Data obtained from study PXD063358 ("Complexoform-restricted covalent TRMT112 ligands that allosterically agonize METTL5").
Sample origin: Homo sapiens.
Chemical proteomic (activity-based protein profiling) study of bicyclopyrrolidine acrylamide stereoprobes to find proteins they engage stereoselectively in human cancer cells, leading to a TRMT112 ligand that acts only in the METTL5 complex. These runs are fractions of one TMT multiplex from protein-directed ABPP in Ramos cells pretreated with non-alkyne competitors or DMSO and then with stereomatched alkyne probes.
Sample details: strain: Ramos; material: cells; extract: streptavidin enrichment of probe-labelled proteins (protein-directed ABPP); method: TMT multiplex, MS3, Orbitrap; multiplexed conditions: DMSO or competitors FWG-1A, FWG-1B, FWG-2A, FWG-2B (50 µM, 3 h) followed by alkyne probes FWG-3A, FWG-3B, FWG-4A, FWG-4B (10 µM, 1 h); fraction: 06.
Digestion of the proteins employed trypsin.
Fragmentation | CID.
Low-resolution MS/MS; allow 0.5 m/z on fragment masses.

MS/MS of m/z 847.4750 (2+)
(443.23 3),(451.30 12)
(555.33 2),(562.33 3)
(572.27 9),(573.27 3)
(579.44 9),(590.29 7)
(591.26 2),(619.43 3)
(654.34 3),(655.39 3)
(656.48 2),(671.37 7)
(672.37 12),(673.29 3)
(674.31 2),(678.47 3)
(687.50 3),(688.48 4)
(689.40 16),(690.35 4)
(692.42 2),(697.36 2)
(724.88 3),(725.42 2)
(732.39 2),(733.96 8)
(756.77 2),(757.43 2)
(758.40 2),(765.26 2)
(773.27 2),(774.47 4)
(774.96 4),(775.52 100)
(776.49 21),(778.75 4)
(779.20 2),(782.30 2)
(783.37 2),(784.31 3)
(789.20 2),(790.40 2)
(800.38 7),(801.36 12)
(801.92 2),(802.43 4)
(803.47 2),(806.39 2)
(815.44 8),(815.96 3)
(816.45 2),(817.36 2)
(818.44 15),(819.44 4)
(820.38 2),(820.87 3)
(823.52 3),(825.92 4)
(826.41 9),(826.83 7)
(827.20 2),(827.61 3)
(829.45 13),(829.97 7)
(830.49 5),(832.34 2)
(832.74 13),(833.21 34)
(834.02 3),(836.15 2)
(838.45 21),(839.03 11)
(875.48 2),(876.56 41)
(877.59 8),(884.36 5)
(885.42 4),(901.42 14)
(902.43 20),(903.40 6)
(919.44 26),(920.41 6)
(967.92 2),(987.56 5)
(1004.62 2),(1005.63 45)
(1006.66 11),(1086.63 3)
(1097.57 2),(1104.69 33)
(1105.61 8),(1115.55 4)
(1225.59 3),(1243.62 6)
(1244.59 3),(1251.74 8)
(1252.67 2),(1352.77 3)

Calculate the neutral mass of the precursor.
A neutral mass of 1692.935 Da follows from (m/z − 1.00728) × 2.

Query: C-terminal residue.
K (lysine).

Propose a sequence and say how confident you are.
{"NINTFVETPVQK[TMTpro]": "99%"}

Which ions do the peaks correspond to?
443.23 is b4, 451.30 is y1, 572.27 is b5-H2O, 579.44 is y2, 590.29 is b5, 591.26 is b5 isotope, 671.37 is b6-H2O, 672.37 is b6-NH3, 673.29 is b6-NH3 isotope, 678.47 is y3, 689.40 is b6, 690.35 is b6 isotope, 733.96 is y10++, 775.52 is y4, 776.49 is y4 isotope, 800.38 is b7-H2O, 801.36 is b7-NH3, 818.44 is b7, 819.44 is b7 isotope, 838.45 is precursor-H2O++, 876.56 is y5, 877.59 is y5 isotope, 901.42 is b8-H2O, 902.43 is b8-NH3, 903.40 is b8-NH3 isotope, 919.44 is b8, 920.41 is b8 isotope, 987.56 is y6-H2O, 1005.63 is y6, 1006.66 is y6 isotope, 1086.63 is y7-H2O, 1104.69 is y7, 1105.61 is y7 isotope, 1115.55 is b10, 1225.59 is b11-H2O, 1243.62 is b11, 1244.59 is b11 isotope, 1251.74 is y8, 1252.67 is y8 isotope, 1352.77 is y9

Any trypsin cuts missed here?
Zero.

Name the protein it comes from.
Proliferation marker protein Ki-67 (MKI67, P46013), residues 2399 to 2410.

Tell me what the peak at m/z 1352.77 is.
Ion y9 is the peak at m/z 1352.77: the last 9 residues (TFVETPVQK), charge 1+.

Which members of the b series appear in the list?
b4, b5, b6, b7, b8, b10 and b11.